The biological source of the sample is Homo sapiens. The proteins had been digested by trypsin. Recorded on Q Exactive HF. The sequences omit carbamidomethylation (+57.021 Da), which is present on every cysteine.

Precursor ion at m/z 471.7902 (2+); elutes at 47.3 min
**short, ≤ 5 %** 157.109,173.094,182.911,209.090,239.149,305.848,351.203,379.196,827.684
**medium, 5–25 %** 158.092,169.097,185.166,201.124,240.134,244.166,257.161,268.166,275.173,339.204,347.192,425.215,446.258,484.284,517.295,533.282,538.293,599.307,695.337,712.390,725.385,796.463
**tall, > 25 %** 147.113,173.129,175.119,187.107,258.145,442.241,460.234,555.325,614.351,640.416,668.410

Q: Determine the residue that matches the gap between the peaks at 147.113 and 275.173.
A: The gap comes to 128.060. The residue that fits is glutamine (Q), residue mass 128.059.

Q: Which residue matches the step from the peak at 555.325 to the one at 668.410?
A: The spacing comes out at 113.085. That corresponds to leucine or isoleucine (L/I), residue mass 113.084.

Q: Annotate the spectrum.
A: y1 147.113, y2-18 257.161, y2-17 258.145, y2 275.173, b4-17 425.215, b4 442.241, b5 555.325, a6 640.416, b6 668.410, b7 796.463

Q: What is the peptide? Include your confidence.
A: RAVDLIQK
Est. probability: 0.98

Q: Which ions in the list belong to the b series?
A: b4, b5, b6 and b7.